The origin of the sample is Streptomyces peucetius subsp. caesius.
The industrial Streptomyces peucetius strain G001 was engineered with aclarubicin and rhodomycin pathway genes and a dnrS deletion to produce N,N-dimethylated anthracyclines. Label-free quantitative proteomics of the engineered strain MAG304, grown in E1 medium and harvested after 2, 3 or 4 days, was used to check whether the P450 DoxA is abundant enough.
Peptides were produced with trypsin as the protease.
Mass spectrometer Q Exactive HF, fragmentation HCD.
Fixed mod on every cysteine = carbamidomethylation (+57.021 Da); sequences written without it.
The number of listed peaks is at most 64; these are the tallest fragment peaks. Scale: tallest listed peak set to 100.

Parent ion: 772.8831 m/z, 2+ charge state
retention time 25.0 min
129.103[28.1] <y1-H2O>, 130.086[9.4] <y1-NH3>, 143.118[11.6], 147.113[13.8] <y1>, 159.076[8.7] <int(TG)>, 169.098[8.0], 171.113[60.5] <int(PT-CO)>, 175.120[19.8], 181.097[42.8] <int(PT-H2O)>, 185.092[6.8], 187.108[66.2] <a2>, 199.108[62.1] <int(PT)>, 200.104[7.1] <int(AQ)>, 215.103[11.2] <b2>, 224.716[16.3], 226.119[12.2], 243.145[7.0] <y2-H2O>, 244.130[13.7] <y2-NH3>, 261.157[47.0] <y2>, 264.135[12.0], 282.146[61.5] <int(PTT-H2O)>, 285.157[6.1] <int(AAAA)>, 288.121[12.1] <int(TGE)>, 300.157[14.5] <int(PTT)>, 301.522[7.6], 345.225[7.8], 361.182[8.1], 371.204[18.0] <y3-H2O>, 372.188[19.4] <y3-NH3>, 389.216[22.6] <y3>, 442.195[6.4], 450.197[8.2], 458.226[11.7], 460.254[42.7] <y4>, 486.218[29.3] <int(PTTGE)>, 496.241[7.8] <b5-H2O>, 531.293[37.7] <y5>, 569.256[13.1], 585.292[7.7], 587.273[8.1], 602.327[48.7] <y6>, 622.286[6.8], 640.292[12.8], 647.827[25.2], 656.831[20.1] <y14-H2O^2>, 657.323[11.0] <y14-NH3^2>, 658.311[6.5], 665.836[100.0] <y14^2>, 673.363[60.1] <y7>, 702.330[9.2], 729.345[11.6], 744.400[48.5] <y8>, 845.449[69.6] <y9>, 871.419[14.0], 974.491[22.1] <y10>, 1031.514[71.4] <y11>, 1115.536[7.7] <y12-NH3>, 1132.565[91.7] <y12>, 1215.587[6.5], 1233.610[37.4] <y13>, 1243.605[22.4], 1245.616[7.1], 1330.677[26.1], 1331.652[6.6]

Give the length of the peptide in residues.
The peptide is 16 residues long.

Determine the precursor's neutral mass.
1543.752 Da = 2 × (m/z − 1.00728).

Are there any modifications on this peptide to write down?
The answer is no.

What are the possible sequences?
1. DVPTTGETAAAAAQNK (0.99)

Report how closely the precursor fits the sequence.
Against the calculated m/z of 772.8812, the error is +2.5 ppm.

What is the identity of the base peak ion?
For m/z 665.836, the assignment is y14^2: the last 14 residues (PTTGETAAAAAQNK), charge 2+.

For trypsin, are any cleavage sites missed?
Zero.